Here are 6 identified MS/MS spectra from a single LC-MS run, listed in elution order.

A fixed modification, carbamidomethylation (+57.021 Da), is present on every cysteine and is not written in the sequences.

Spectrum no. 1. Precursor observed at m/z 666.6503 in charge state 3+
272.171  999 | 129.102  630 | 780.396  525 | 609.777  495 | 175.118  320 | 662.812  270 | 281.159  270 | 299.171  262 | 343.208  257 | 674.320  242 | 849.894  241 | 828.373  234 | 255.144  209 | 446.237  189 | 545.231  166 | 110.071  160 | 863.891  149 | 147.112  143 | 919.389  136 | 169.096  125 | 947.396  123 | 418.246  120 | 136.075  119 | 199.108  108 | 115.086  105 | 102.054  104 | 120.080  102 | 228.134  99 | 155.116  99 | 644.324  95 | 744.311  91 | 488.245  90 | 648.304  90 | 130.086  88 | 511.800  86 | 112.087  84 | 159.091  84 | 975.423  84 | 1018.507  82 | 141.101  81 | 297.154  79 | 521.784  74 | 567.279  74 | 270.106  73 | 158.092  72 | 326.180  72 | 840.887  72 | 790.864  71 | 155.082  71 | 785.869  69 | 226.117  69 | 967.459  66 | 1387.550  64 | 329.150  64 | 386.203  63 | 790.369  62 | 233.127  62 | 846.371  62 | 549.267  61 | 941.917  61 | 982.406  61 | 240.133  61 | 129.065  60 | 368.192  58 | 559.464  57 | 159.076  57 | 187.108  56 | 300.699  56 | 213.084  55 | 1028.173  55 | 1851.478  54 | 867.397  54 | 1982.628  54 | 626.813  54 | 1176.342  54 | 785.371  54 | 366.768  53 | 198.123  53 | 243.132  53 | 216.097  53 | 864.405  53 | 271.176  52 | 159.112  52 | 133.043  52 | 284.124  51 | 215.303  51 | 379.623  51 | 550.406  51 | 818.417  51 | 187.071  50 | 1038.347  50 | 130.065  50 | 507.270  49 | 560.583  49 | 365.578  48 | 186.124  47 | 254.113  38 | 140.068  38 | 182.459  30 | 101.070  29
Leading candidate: VSRPAPGDSREGDWSEPR
Confidence in the match: very high
Precursor mass error: -3.0 ppm
Labelled peaks: 102.054 imm(E) | 112.087 imm(R-NH3) | 155.082 internal PG | 158.092 y1-NH3 | 159.076 internal EG-CO | 159.091 imm(W) | 159.112 a2 | 169.096 b2-H2O | 175.118 y1 | 187.071 internal EG | 187.108 b2 | 226.117 internal APG | 255.144 y2-NH3 | 270.106 internal PGD | 272.171 y2 | 326.180 b3-NH3 | 329.150 y5-NH3 2+ | 343.208 b3 | 488.245 y4 | 609.777 y10 2+ | 662.812 b13 2+ | 674.320 y5 | 780.396 b8 | 790.369 b15-H2O 2+ | 790.864 b15-H2O 2+ isotope | 828.373 y15 2+ | 846.371 y7 | 863.891 b16 2+

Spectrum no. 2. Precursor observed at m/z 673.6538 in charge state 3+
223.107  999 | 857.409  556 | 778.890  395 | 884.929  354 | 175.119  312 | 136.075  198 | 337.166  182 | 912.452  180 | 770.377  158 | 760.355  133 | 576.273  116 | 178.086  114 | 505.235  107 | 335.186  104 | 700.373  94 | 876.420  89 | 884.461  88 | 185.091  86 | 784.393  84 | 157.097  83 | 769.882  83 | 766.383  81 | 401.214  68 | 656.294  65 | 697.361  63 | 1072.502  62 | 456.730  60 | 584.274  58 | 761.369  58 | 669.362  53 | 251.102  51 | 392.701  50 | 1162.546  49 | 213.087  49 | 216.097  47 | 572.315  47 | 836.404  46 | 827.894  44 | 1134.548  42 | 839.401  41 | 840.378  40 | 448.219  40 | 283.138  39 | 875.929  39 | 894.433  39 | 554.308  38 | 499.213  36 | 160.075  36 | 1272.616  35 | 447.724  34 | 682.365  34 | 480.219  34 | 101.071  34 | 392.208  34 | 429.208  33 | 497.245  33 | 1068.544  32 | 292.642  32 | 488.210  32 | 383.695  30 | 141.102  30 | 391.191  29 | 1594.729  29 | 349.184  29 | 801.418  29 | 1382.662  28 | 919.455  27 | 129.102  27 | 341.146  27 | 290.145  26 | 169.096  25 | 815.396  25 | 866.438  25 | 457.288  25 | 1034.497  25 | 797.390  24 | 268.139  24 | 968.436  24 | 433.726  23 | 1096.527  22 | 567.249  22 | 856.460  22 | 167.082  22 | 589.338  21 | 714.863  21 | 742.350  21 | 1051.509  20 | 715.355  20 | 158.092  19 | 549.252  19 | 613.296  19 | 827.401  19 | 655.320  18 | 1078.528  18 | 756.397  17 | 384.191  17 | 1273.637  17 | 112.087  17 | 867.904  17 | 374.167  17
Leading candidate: SYPDQRSISQPSPANTDR
Confidence in the match: very high
Precursor mass error: -2.9 ppm
Labelled peaks: 101.071 imm(Q) | 112.087 imm(R-NH3) | 136.075 imm(Y) | 141.102 internal PA-CO | 157.097 internal PS-CO | 158.092 y1-NH3 | 167.082 internal PS-H2O | 169.096 internal PA | 175.119 y1 | 185.091 internal PS | 213.087 internal PD | 216.097 internal SQ | 223.107 a2 | 251.102 b2 | 283.138 internal PAN | 290.145 y2 | 337.166 y6 2+ | 341.146 internal PDQ | 374.167 y3-NH3 | 391.191 y3 | 429.208 y8 2+ | 488.210 y4-NH3 | 497.245 internal PDQR | 499.213 internal PANTD | 505.235 y4 | 576.273 y5 | 584.274 internal PDQRS | 655.320 y6-H2O | 656.294 y6-NH3 | 697.361 internal PDQRSI | 714.863 y13 2+ | 742.350 y7-H2O | 760.355 y7 | 769.882 y14-H2O 2+ | 770.377 y14-NH3 2+ | 778.890 y14 2+ | 827.401 y15-H2O 2+ | 827.894 y15-NH3 2+ | 836.404 y15 2+ | 839.401 y8-H2O | 840.378 y8-NH3 | 857.409 y8 | 875.929 y16-H2O 2+ | 876.420 y16-NH3 2+ | 884.929 y16 2+ | 968.436 y9-NH3 | 1034.497 b9 | 1072.502 y10 | 1134.548 a10 | 1162.546 b10 | 1272.616 y12

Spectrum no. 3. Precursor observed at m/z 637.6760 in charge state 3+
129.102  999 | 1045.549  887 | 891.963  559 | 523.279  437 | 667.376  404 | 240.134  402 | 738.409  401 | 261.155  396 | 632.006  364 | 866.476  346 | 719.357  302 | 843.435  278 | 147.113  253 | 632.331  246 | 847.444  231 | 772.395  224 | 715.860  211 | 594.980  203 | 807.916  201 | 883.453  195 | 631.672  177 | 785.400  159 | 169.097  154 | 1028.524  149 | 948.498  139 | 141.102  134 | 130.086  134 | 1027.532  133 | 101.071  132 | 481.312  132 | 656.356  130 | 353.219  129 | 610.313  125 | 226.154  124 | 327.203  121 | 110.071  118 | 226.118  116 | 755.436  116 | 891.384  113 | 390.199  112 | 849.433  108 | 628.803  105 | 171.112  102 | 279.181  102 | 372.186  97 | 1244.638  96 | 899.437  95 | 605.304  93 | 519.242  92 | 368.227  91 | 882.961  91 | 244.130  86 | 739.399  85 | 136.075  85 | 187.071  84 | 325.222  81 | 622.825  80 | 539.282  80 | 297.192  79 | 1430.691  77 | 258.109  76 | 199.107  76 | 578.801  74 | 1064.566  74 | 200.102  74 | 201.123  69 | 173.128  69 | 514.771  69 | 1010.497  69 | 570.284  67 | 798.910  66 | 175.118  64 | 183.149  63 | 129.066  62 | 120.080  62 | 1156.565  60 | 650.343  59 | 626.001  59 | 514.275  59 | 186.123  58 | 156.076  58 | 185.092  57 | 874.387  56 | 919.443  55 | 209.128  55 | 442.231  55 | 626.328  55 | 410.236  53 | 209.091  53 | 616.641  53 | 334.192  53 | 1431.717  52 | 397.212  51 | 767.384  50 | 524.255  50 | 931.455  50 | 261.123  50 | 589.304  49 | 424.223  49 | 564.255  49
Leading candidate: KPAALGEAQPTKSLEENK
Confidence in the match: very high
Precursor mass error: -2.5 ppm
Labelled peaks: 101.071 imm(Q) | 129.102 y1-H2O | 130.086 y1-NH3 | 141.102 internal PA-CO | 147.113 y1 | 169.097 internal PA | 171.112 internal LG | 173.128 internal SL-CO | 187.071 internal GE | 199.107 internal PT | 200.102 internal AQ | 201.123 internal SL | 209.128 b2-NH3 | 226.118 internal QP | 226.154 b2 | 240.134 internal PAA | 244.130 y2-NH3 | 258.109 internal GEA | 261.155 y2 | 279.181 b3-H2O | 297.192 b3 | 327.203 internal PTK | 334.192 b7 2+ | 353.219 internal PAAL | 368.227 b4 | 372.186 y3-H2O | 390.199 y3 | 410.236 internal PAALG | 424.223 y7 2+ | 481.312 b5 | 514.275 y9-H2O 2+ | 514.771 y9-NH3 2+ | 519.242 y4 | 523.279 y9 2+ | 539.282 internal PAALGE | 578.801 y10-NH3 2+ | 594.980 y17 3+ | 622.825 y11 2+ | 631.672 parent-H2O 3+ | 632.006 parent-NH3 3+ | 632.331 y5 | 650.343 b7-NH3 | 656.356 internal PTKSLE | 667.376 b7 | 715.860 y13 2+ | 719.357 y6 | 738.409 b8 | 772.395 y14 2+ | 798.910 y15-H2O 2+ | 807.916 y15 2+ | 843.435 y16 2+ | 847.444 y7 | 849.433 b9-NH3 | 866.476 b9 | 882.961 b17 2+ | 883.453 y17-NH3 2+ | 891.963 y17 2+ | 948.498 y8 | 1027.532 y9-H2O | 1028.524 y9-NH3 | 1045.549 y9 | 1064.566 b11 | 1156.565 y10-NH3 | 1244.638 y11 | 1430.691 y13

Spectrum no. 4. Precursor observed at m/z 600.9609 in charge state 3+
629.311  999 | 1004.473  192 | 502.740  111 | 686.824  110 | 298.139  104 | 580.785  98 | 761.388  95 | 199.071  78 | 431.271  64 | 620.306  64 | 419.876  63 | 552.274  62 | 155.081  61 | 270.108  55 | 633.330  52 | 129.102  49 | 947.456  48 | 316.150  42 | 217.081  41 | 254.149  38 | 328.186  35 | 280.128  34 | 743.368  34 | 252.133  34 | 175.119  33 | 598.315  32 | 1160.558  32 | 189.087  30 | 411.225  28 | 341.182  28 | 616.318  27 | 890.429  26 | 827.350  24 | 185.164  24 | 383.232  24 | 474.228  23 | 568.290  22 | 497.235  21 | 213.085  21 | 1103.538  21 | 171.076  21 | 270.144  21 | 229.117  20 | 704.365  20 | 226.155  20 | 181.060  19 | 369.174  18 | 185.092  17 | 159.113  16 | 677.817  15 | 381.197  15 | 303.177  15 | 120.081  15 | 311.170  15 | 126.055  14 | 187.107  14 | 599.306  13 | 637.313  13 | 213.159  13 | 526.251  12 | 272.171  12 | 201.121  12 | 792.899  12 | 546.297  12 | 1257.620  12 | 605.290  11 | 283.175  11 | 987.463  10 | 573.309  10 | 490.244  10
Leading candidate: ESVLDPGVGGEGASDKQR
Confidence in the match: very high
Precursor mass error: -2.3 ppm
Labelled peaks: 155.081 internal PG | 159.113 internal SV-CO | 175.119 y1 | 185.092 internal DP-CO | 185.164 internal VL-CO | 187.107 internal SV | 189.087 a2 | 199.071 b2-H2O | 201.121 internal LD-CO | 213.085 internal DP | 213.159 internal VL | 217.081 b2 | 229.117 internal LD | 254.149 internal PGV | 270.108 internal DPG | 298.139 b3-H2O | 303.177 y2 | 311.170 internal PGVG | 316.150 b3 | 328.186 internal VLD | 369.174 internal DPGV | 381.197 y7 2+ | 411.225 b4-H2O | 431.271 y3 | 474.228 y9 2+ | 497.235 internal PGVGGE | 502.740 y10 2+ | 526.251 b5-H2O | 546.297 y4 | 552.274 y11 2+ | 580.785 y12 2+ | 620.306 y13-H2O 2+ | 629.311 y13 2+ | 633.330 y5 | 677.817 y14-H2O 2+ | 686.824 y14 2+ | 704.365 y6 | 743.368 y15 2+ | 761.388 y7 | 792.899 y16 2+ | 890.429 y8 | 947.456 y9 | 1004.473 y10 | 1103.538 y11 | 1160.558 y12 | 1257.620 y13

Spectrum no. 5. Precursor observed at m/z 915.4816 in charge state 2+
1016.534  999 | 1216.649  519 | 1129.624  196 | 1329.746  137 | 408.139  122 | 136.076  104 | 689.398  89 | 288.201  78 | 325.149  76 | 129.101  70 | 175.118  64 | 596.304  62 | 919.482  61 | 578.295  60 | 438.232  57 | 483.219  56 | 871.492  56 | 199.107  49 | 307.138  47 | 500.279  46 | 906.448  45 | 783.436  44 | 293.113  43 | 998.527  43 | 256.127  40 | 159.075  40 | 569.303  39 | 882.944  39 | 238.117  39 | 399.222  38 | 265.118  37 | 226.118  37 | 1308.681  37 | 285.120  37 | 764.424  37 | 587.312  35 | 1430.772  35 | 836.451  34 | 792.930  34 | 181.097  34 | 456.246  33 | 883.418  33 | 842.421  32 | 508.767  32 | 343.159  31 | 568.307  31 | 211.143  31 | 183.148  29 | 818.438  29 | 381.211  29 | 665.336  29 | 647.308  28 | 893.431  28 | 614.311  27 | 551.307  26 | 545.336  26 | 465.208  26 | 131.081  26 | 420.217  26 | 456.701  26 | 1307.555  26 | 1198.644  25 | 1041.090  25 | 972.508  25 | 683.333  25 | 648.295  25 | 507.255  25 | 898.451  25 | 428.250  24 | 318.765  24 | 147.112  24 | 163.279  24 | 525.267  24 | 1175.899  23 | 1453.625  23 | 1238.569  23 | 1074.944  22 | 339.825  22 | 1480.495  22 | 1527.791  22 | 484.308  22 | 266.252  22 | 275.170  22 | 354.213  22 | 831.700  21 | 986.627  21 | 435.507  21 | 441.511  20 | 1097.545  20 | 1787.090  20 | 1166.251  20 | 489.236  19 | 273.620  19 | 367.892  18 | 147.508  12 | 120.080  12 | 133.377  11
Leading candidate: SASGPTLSLPTEGSKEIR
Confidence in the match: very high
Precursor mass error: -2.4 ppm
Labelled peaks: 131.081 a2 | 159.075 b2 | 175.118 y1 | 181.097 internal PT-H2O | 183.148 internal LP-CO | 199.107 internal PT | 211.143 internal LP | 238.117 internal GPT-H2O | 256.127 internal GPT | 285.120 b4-H2O | 288.201 y2 | 343.159 internal SGPT | 399.222 internal PTLS | 483.219 b6-H2O | 508.767 y9 2+ | 545.336 y4 | 596.304 b7-H2O | 614.311 b7 | 683.333 b8-H2O | 689.398 y6 | 764.424 y14 2+ | 792.930 y15 2+ | 818.438 y7 | 836.451 y16 2+ | 919.482 y8 | 998.527 y9-H2O | 1016.534 y9 | 1129.624 y10 | 1198.644 y11-H2O | 1216.649 y11 | 1329.746 y12 | 1430.772 y13

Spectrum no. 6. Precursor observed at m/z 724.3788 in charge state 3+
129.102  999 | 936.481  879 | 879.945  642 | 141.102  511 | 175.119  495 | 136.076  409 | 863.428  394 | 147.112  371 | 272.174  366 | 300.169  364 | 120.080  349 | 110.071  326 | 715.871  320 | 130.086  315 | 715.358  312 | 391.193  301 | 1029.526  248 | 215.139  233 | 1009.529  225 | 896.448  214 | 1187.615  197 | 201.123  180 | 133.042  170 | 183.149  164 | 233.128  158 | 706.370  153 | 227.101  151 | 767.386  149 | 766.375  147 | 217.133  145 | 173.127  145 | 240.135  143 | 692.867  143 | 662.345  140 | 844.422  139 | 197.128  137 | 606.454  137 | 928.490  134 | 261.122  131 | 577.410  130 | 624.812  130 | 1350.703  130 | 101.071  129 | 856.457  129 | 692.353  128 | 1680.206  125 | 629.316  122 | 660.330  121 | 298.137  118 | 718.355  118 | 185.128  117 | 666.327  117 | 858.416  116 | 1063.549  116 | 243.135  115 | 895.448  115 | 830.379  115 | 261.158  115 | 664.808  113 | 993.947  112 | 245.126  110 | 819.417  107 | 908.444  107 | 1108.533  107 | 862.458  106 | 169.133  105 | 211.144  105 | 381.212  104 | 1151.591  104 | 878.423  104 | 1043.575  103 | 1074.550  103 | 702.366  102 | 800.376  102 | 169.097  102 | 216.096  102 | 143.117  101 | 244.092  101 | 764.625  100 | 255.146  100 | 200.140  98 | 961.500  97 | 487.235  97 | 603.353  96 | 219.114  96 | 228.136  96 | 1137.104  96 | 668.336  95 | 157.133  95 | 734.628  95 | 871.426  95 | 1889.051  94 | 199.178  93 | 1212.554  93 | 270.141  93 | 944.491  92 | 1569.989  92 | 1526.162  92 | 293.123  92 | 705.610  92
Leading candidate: IWLAAPRENEKPFIDSER
Confidence in the match: high
Precursor mass error: -1.2 ppm
Labelled peaks: 120.080 imm(F) | 175.119 y1 | 240.135 internal AAP | 272.174 a2 | 300.169 b2 | 391.193 y3 | 766.375 y6 | 800.376 y13-NH3 2+ | 844.422 y14 2+ | 863.428 y7 | 871.426 y15-NH3 2+ | 879.945 y15 2+ | 936.481 y16 2+ | 1029.526 y17 2+

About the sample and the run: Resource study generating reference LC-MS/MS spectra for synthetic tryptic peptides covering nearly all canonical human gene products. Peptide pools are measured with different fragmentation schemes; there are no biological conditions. Experimental condition: run type: standard. Fragmentation: HCD. Sample: chemically synthesised peptides.